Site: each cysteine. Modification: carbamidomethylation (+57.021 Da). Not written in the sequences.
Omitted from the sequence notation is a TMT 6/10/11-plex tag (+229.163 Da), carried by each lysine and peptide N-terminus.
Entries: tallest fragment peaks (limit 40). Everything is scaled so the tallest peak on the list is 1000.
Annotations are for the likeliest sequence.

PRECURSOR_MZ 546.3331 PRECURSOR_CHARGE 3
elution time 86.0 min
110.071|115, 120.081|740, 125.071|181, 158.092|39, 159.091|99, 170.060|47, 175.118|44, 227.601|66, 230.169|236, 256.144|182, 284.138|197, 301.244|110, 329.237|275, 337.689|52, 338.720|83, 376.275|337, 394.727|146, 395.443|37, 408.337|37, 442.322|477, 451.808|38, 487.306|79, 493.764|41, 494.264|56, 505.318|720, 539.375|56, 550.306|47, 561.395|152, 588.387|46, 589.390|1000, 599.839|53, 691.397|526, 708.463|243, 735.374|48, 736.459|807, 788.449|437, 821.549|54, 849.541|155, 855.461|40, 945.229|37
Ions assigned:
ion	m/z
y1 +K	376.275
y2 +E	505.318
y3 +W	691.397
y4 +P	788.449
y4++	394.727
b1 +V	329.237
b2 +I	442.322
b3 +F	589.390
b4 +F	736.459
b5 +L	849.541
y2-H2O	487.306
y3-NH3++	337.689
a1	301.244
a3	561.395
a4	708.463
a5	821.549
PW-CO internal	256.144
PW internal	284.138
imm(F)	120.081
imm(W)	159.091
cleaved tag	230.169
Best match: VIFFLPWEK, probability 0.99
Modifications: only the fixed ones; Formula: C78[13C]8H127N13[15N]2O16; Precursor mass error: -1.2 ppm; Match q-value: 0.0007; From protein: Glycerol-3-phosphate dehydrogenase, mitochondrial (Gpd2, Q64521); Protein positions: 340-348

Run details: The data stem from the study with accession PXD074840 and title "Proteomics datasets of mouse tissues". The biological material was derived from Mus musculus. Sample conditions: strain: C57BL/6N; sex: male and female mixed in TMT set. Protein digestion was performed with trypsin. Instrument = Orbitrap Exploris 240; fragmentation = HCD.